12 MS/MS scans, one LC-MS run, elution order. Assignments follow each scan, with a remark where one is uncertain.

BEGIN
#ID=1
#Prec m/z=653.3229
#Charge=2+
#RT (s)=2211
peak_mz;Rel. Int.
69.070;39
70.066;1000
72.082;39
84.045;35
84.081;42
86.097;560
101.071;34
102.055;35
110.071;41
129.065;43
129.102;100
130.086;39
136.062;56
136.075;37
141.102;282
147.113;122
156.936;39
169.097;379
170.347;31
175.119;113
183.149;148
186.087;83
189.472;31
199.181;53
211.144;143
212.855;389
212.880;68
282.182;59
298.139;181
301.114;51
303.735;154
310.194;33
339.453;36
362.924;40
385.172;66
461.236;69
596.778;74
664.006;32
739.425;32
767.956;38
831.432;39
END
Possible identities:
* IPAESSLM[+15.9949]GQEK [90%]
Cleavages seen: 5 of 11 | Source protein: Uncharacterized protein (FTRO_0031420, A0A3F3HA53) | Protein positions: 166-177 | Precursor neutral mass: 1304.631 Da
Assignments:
70.066: immonium P
86.097: immonium L/I
169.097: internal-PA
141.102: internal-PA-CO
298.139: internal-PAE
183.149: a2+
211.144: b2+
147.113: y1+
129.102: y1-H2O+
186.087: internal-GQ
596.778: y11++
461.236: y4+
385.172: internal-PAES
282.182: b3+
84.081: immonium K-NH3
130.086: y1-NH3+
84.045: immonium E-H2O
102.055: immonium E
101.071: immonium Q

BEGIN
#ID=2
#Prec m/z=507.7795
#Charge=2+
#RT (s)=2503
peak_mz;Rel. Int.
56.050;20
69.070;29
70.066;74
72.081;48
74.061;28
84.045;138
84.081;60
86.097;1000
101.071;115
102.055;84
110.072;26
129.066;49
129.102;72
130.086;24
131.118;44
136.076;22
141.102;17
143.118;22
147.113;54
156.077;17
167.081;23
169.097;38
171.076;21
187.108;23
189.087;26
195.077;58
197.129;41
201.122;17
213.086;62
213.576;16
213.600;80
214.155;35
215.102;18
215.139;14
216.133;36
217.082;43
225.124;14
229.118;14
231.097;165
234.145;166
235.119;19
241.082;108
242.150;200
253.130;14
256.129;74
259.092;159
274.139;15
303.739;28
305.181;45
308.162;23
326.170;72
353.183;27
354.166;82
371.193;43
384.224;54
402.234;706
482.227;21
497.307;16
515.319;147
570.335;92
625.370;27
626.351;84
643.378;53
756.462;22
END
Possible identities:
* EEIQIPASK [99%]
Cleavages seen: 7 of 8 | Source protein: DNA-binding protein HU (FTRO_0011000, A0A3F3H072) | Protein positions: 68-76 | Precursor neutral mass: 1013.544 Da
Assignments:
86.097: immonium L/I
402.234: y4+
242.150: internal-IQ
234.145: y2+
231.097: a2+
259.092: b2+
515.319: y5+
84.045: immonium E-H2O
101.071: immonium Q
241.082: b2-H2O+
626.351: y6-NH3+
102.055: a1+
354.166: b3-H2O+
256.129: internal-PAS
70.066: immonium P
129.102: y1-H2O+
84.081: immonium K-NH3
147.113: y1+
384.224: y4-H2O+
643.378: y6+
305.181: y3+
371.193: internal-EIQ
169.097: internal-PA
216.133: y2-H2O+
214.155: internal-IQ-CO
353.183: internal-EIQ-H2O
625.370: y6-H2O+
130.086: y1-NH3+
756.462: y7+
482.227: b4-H2O+
141.102: internal-PA-CO
497.307: y5-H2O+

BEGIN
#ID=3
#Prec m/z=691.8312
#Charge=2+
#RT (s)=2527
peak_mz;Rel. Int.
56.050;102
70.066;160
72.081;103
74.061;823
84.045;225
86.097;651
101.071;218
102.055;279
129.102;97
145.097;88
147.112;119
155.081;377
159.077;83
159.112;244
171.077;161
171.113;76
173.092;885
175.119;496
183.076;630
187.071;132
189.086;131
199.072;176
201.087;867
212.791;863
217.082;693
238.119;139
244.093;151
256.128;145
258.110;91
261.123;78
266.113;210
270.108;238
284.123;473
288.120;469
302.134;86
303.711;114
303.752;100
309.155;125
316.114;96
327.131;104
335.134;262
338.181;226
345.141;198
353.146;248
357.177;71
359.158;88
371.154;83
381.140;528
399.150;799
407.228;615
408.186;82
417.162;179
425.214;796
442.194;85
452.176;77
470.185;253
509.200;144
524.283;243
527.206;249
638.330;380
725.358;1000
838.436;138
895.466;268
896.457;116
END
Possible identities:
* EATDAGLSNVSYR [99%]
Cleavages seen: 11 of 12 | Source protein: Universal stress protein UspA (FTRO_0040140, A0A3F3HEM5) | Protein positions: 76-88 | Precursor neutral mass: 1381.648 Da
Assignments:
725.358: y6+
173.092: a2+
201.087: b2+
74.061: immonium T
399.150: b4-H2O+
425.214: y3+
217.082: internal-TD
86.097: immonium L/I
183.076: b2-H2O+
175.119: y1+
284.123: b3-H2O+
288.120: internal-ATD
638.330: y5+
102.055: a1+
895.466: y8+
470.185: b5-H2O+
527.206: b6-H2O+
524.283: y4+
270.108: internal-ATD-H2O
338.181: y2+
84.045: immonium E-H2O
345.141: internal-TDAG
417.162: b4+
199.072: internal-TD-H2O
244.093: internal-DAG
838.436: y7+
187.071: internal-DA
189.086: internal-TD-CO
72.081: immonium V
359.158: internal-ATDA
302.134: b3+
159.077: internal-DA-CO
408.186: y3-NH3+
171.113: internal-GL
357.177: internal-DAGL

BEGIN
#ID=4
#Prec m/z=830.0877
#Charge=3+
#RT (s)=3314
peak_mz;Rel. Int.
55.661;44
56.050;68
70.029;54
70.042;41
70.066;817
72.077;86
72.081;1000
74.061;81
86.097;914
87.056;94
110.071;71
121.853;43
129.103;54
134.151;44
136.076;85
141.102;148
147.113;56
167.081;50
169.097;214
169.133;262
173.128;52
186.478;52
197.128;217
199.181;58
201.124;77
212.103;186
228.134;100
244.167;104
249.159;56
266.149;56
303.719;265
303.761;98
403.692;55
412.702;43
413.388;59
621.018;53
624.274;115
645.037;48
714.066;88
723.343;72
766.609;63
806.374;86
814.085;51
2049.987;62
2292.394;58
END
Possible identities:
* DAHTAGAVTVLNPAPVPDQENFPK [60%]
* anything else [40%]
Precursor neutral mass: 2487.241 Da
Assignments:
72.081: immonium V
86.097: immonium L/I
70.066: immonium P
169.133: internal-PV-CO
197.128: internal-PV
169.097: internal-PA
212.103: internal-NP
141.102: internal-PA-CO
624.274: b7+
244.167: y2+
228.134: internal-LN
87.056: immonium N
806.374: b9-H2O+
74.061: y1++
201.124: internal-VT
723.343: b8+
110.071: immonium H
147.113: y1+
266.149: internal-PAP
403.692: b9-H2O++
129.103: y1-H2O+
173.128: internal-VT-CO
412.702: b9++

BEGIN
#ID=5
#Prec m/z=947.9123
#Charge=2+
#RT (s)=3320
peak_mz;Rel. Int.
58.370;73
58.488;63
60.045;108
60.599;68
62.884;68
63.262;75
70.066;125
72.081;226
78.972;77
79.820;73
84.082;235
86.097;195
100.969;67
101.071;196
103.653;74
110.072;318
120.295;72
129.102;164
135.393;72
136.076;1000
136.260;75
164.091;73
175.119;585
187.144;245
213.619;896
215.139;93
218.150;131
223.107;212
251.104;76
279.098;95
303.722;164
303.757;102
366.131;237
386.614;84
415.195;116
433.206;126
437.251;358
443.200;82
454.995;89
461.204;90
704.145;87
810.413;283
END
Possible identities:
* [-17.0265]-QVSYDQEDHPFEYVR [90%]
Cleavages seen: 4 of 14 | Source protein: GntR family (MngR) (FTRO_0060680, A0A3F3H4G2) | Protein positions: 204-218 | Precursor neutral mass: 1893.810 Da
Assignments:
136.076: immonium Y
175.119: y1+
437.251: y3+
110.072: immonium H
810.413: y6+
366.131: internal-SYD
72.081: immonium V
223.107: internal-SY-CO
101.071: immonium Q
433.206: a4+
70.066: immonium P
60.045: immonium S
279.098: internal-YD
461.204: b4+
443.200: b4-H2O+
251.104: internal-SY

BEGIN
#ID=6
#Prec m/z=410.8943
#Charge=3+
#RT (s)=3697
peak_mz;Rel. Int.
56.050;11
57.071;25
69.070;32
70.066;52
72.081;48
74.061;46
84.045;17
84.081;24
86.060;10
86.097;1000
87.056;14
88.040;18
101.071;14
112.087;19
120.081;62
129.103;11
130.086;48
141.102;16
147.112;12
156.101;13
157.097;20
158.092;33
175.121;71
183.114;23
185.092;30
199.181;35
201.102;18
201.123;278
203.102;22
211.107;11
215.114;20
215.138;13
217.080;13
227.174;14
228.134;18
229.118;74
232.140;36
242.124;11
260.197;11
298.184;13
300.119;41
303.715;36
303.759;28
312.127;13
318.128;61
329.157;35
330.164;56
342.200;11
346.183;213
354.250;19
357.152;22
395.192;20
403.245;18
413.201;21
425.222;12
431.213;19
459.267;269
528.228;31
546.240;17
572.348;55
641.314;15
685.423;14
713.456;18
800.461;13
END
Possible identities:
* DLTTDLLINGR [99%]
Cleavages seen: 9 of 10 | Source protein: Large ribosomal subunit protein bL17 (rplQ, A0A3F3H1Z6) | Protein positions: 19-29 | Precursor neutral mass: 1229.661 Da
Assignments:
86.097: immonium L/I
201.123: a2+
459.267: y4+
346.183: y3+
229.118: b2+
175.121: y1+
318.128: internal-TTD
330.164: b3+
572.348: y5+
74.061: immonium T
300.119: internal-TTD-H2O
232.140: y2+
199.181: internal-LL-CO
329.157: y3-NH3+
158.092: y1-NH3+
528.228: b5-H2O+
185.092: internal-TT-H2O
203.102: internal-TT
413.201: b4-H2O+
215.114: y2-NH3+
431.213: b4+
112.087: immonium R-NH3
88.040: a1+
228.134: internal-IN
546.240: b5+
641.314: b6-H2O+
87.056: immonium N
227.174: internal-LL
215.138: internal-LT
800.461: y7+
217.080: internal-TD
342.200: internal-DLL
211.107: b2-H2O+

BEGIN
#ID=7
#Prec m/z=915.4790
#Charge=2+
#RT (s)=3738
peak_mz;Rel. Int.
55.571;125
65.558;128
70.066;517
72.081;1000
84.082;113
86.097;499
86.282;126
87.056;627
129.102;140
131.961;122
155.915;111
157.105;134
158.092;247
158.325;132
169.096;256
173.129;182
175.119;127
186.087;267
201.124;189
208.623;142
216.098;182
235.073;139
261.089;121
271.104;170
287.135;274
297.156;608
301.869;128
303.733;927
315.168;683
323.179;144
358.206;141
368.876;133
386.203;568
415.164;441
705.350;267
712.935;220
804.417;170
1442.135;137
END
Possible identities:
* VTNAPAMDILVSSNLER [90%]
Cleavages seen: 6 of 16 | Precursor neutral mass: 1828.943 Da
Assignments:
72.081: immonium V
315.168: b3+
87.056: immonium N
297.156: b3-H2O+
386.203: b4+
70.066: immonium P
86.097: immonium L/I
415.164: internal-PAMD
287.135: y2-NH3+
186.087: internal-NA
705.350: y6+
169.096: internal-AP
158.092: y1-NH3+
201.124: b2+
173.129: a2+
216.098: internal-TN
804.417: y7+
358.206: a4+
175.119: y1+

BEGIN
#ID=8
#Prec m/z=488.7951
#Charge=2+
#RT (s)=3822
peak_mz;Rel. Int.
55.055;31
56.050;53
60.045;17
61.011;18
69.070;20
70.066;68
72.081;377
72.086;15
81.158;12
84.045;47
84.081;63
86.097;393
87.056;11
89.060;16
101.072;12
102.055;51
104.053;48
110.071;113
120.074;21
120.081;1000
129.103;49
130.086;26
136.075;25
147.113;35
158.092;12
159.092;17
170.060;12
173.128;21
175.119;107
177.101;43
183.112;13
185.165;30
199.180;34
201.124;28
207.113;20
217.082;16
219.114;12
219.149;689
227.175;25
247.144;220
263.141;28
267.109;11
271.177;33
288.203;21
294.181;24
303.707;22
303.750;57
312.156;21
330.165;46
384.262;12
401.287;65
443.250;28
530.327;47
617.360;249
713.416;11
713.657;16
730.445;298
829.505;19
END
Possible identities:
* FVISELIR [99%]
Cleavages seen: 7 of 7 | Source protein: GTPase Era (era, A0ABM9MSW9) | Protein positions: 193-200 | Precursor neutral mass: 975.576 Da
Assignments:
120.081: immonium F
219.149: a2+
86.097: immonium L/I
72.081: immonium V
730.445: y6+
617.360: y5+
247.144: b2+
175.119: y1+
401.287: y3+
102.055: immonium E
84.045: immonium E-H2O
530.327: y4+
330.165: internal-ISE
199.180: internal-LI-CO
271.177: y2-NH3+
201.124: internal-IS
443.250: internal-ISEL
227.175: internal-LI
312.156: internal-ISE-H2O
288.203: y2+
173.128: internal-IS-CO
829.505: y7+
60.045: immonium S
217.082: internal-SE
183.112: internal-IS-H2O
384.262: y3-NH3+
158.092: y1-NH3+
713.416: y6-NH3+

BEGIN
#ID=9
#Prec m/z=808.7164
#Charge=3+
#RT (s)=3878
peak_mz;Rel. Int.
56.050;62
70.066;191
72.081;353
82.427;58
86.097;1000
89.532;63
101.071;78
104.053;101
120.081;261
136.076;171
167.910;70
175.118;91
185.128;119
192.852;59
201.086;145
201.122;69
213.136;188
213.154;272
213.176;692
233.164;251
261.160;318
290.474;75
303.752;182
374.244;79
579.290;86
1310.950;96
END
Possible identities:
* FLLANTSDFDYDTDKVAFADR [60%]
* anything else [40%]
Precursor neutral mass: 2423.127 Da
Assignments:
86.097: immonium L/I
72.081: immonium V
261.160: b2+
120.081: immonium F
233.164: a2+
136.076: immonium Y
185.128: internal-LA
175.118: y1+
579.290: y5+
374.244: b3+

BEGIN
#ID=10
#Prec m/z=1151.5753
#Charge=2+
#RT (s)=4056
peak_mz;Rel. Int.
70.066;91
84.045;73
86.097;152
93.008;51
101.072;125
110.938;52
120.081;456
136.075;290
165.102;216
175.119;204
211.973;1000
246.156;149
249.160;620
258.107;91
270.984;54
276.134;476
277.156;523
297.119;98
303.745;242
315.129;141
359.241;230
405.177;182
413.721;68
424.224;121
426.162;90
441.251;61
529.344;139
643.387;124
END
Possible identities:
* YIFQEGQYLDSDTVNGLLAR [90%]
Cleavages seen: 7 of 19 | Source protein: Uncharacterized conserved protein involved in sex pheromone biosynthesis (CamS) (R53137_KAKDMLNK_01254, A0ABM9MYY1) | Protein positions: 101-120 | Precursor neutral mass: 2301.136 Da
Assignments:
249.160: a2+
277.156: b2+
276.134: internal-FQ
120.081: immonium F
136.075: immonium Y
359.241: y3+
175.119: y1+
405.177: internal-FQE
86.097: immonium L/I
246.156: y2+
315.129: internal-QEG
529.344: y5+
101.072: immonium Q
643.387: y6+
424.224: b3+
297.119: internal-QEG-H2O
258.107: internal-QE
84.045: immonium E-H2O

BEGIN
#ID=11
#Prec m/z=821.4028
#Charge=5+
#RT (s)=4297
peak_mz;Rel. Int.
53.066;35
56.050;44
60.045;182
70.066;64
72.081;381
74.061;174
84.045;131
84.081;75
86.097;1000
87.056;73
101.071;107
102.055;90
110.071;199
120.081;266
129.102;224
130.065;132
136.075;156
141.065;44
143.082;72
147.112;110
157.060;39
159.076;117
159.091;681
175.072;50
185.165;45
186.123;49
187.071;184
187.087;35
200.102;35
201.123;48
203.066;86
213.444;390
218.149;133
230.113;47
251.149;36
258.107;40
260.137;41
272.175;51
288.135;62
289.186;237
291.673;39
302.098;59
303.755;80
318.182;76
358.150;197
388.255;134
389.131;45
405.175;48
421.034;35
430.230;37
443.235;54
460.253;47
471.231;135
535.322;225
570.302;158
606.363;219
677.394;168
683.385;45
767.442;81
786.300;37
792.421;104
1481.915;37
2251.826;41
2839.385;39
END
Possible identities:
* YGHLVIETWLSDEGTGKPGSINHISMNTSDADAAFVAAK [90%]
Cleavages seen: 12 of 38 | Source protein: Lactoylglutathione lyase-like protein (FTRO_0013530, A0A3F3GZ87) | Protein positions: 49-87 | Precursor neutral mass: 4101.978 Da
Assignments:
86.097: immonium L/I
159.091: immonium W
72.081: immonium V
120.081: immonium F
289.186: y3+
535.322: y5+
129.102: y1-H2O+
606.363: y6+
110.071: immonium H
358.150: b3+
187.071: internal-EG
60.045: immonium S
74.061: y1++
677.394: y7+
570.302: b5+
136.075: immonium Y
471.231: b4+
388.255: y4+
218.149: y2+
84.045: immonium E-H2O
159.076: internal-GT
147.112: y1+
792.421: y8+
102.055: immonium E
203.066: internal-SD
318.182: internal-AFV
84.081: immonium K-NH3
87.056: immonium N
143.082: internal-AA
70.066: immonium P
288.135: internal-TW
302.098: internal-DEG
175.072: internal-SD-CO
186.123: internal-GK
405.175: internal-DAAF
201.123: y2-NH3+
683.385: b6+
389.131: internal-SDEG
141.065: internal-GT-H2O
260.137: internal-TW-CO
258.107: internal-ADA
251.149: internal-HL

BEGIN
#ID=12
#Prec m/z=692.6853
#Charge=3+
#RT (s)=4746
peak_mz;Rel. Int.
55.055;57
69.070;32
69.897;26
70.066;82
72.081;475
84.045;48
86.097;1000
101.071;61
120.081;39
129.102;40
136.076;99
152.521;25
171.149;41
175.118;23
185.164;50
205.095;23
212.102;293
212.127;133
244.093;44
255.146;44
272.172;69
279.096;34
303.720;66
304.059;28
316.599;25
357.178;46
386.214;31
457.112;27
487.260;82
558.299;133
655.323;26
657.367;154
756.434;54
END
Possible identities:
* YDESGWLDQILVVATNPR [90%]
Cleavages seen: 8 of 17 | Source protein: Dephospho-CoA kinase (coaE, A0ABM9MZ83) | Protein positions: 121-138 | Precursor neutral mass: 2075.034 Da
Assignments:
86.097: immonium L/I
72.081: immonium V
212.102: internal-NP
657.367: y6+
558.299: y5+
136.076: immonium Y
487.260: y4+
70.066: immonium P
272.172: y2+
101.071: immonium Q
756.434: y7+
84.045: immonium E-H2O
357.178: internal-LDQ
244.093: internal-DQ
255.146: y2-NH3+
279.096: b2+
386.214: y3+
175.118: y1+

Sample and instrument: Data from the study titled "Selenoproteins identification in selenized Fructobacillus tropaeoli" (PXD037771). This sample is of Fructobacillus tropaeoli origin. Sample details: strain: CRL 2034; material: cell-free extract; medium: MRSf; time: 24 h growth; extract: size-exclusion chromatography selenium peak fraction, trypsin digest. The protein sample was treated with trypsin for digestion. Acquired on Q Exactive HF with HCD.